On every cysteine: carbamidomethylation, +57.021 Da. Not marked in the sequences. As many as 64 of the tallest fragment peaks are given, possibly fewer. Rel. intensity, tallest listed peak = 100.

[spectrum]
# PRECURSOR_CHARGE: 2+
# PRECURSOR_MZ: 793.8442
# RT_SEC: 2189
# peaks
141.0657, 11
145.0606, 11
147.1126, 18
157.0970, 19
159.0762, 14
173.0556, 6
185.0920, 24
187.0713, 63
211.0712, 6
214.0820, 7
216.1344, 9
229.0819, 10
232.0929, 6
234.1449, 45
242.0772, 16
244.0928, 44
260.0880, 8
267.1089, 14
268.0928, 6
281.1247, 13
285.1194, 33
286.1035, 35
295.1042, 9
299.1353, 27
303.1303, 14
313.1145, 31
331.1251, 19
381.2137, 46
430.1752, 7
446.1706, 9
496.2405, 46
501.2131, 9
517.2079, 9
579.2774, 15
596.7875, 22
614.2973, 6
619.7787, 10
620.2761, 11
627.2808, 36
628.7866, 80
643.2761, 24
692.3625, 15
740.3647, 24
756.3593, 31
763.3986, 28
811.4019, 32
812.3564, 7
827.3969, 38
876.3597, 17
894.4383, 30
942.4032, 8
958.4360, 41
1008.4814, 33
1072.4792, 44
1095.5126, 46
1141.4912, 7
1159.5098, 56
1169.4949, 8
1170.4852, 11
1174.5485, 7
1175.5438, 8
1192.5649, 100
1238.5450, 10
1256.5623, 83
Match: ADGSPSNMALM[+15.9949]DFSK [50%] or ADGSPSNM[+15.9949]ALMDFSK [45%]
The peaks do not settle the modification site.
Taxon: Flavobacterium johnsoniae
Ions assigned, assuming the first: y11-CH4SO (1192.5649); y11 (1256.5623); y11++ (628.7866); b2 (187.0713); y10 (1159.5098); y3 (381.2137); y4 (496.2405); y10-CH4SO (1095.5126); y2 (234.1449); b3 (244.0928); y9 (1072.4792); y8 (958.4360); y7 (827.3969); y9-CH4SO (1008.4814); b4-H2O (313.1145); y6 (756.3593); y8-CH4SO (894.4383); y7-CH4SO (763.3986); PSN internal (299.1353); SP internal (185.0920); y5 (643.2761); y11-CH4SO++ (596.7875); b4 (331.1251); SP-CO internal (157.0970); y1 (147.1126); DGS-H2O internal (242.0772); y6-CH4SO (692.3625); y5-CH4SO (579.2774); a4 (303.1303); a2 (159.0762); PSN-H2O internal (281.1247); y11-NH3++ (620.2761); GS internal (145.0606); y11-H2O++ (619.7787); y11-H2O (1238.5450); PSNMA internal (501.2131); y2-H2O (216.1344); DGS internal (260.0880); y10-H2O (1141.4912); PSNM internal (430.1752); DG internal (173.0556); PSNMAL internal (614.2973)

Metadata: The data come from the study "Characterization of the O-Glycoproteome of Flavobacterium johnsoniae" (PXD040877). Sample from Flavobacterium johnsoniae UW101. Recorded for this sample: strain: UW101; extract: SDS-PAGE gel bands, trypsin digest. The digestion used trypsin. The peptides were measured on Orbitrap Fusion Lumos.